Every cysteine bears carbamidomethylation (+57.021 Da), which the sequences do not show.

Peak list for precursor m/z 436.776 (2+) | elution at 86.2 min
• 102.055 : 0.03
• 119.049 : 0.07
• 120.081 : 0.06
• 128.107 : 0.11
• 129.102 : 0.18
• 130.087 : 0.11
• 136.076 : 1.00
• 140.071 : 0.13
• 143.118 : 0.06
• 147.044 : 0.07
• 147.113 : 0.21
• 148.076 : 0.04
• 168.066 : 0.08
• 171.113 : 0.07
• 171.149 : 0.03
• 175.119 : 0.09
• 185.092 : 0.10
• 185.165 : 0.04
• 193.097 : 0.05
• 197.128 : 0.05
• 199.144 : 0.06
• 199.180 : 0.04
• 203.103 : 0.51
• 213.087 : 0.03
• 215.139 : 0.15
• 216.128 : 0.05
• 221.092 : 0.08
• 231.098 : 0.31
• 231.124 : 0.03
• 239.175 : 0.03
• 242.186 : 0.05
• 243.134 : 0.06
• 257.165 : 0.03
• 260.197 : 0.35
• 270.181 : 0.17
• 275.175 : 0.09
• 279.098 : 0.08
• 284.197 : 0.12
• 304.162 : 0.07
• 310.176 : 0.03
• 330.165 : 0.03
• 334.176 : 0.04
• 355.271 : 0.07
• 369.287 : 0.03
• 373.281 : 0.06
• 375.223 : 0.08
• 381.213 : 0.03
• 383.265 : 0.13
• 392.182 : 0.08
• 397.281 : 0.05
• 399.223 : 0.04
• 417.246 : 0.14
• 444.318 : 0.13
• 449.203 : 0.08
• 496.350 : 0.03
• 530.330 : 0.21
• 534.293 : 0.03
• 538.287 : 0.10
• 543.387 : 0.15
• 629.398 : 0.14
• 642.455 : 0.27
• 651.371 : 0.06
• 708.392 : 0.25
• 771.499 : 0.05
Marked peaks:
147.113	y1 +K
260.197	y2 +I
373.281	y3 +L
444.318	y4 +A
543.387	y5 +V
642.455	y6 +V
771.499	y7 +E
231.098	b2 +TE
330.165	b3 +V
129.102	y1-H2O
130.087	y1-NH3
242.186	y2-H2O
355.271	y3-H2O
213.087	b2-H2O
203.103	a2
270.181	VVA internal
284.197	VAL internal
383.265	VVAL internal
397.281	VALI internal
399.223	EVVA internal
102.055	imm E
Proposed sequence: TEVVALIK (almost certain, 99%)
Mods: none
Chemical formula: C40H73N9O12
Monoisotopic mass: 871.5379 Da
Explained intensity: 43%
Backbone bonds with an ion: 7 of 7
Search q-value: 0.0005

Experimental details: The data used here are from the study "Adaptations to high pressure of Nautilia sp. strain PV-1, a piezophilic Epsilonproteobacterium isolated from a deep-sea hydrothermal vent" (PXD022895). Organism of origin: Nautilia sp. PV-1. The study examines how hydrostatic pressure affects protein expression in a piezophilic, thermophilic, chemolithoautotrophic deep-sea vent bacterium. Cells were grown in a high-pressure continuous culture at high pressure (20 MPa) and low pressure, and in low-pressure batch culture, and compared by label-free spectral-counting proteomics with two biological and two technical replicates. The sample: strain: PV-1; material: cells; genome: NZ_CP026530. Digestion was done with trypsin. Data were collected on Q Exactive HF.